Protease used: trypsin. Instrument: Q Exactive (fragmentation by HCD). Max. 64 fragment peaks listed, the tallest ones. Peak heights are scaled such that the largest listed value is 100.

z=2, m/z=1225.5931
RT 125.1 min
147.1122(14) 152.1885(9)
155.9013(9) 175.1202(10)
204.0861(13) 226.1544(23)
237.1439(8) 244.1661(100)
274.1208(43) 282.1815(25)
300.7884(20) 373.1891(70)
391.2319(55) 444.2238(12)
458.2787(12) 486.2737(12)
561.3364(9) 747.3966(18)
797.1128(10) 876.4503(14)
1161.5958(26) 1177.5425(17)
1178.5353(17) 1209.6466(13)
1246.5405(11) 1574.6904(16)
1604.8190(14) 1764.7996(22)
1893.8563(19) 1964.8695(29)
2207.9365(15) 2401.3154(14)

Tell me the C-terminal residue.
Residue: lysine (K).

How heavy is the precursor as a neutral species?
2449.172 Da [(m/z − 1.00728) × 2].

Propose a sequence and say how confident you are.
LC(+57.02)VIAEC(+57.02)GELKEGDEWGIFPK
Confidence: 99%

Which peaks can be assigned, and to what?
{"147.1122": "y(1)", "244.1661": "y(2)", "391.2319": "y(3)", "561.3364": "y(5)", "876.4503": "y(7)", "1177.5425": "y(10)", "1604.8190": "y(14)", "1764.7996": "y(15)", "1893.8563": "y(16)", "1964.8695": "y(17)", "274.1208": "b(2)", "373.1891": "b(3)", "486.2737": "b(4)", "1574.6904": "b(14)", "226.1544": "y(2)-H2O", "458.2787": "a(4)", "444.2238": "internal-C(+57.02)VIA"}

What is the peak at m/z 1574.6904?
The ion b(14) accounts for m/z 1574.6904: the first 14 residues (LCVIAECGELKEGD), charge 1+.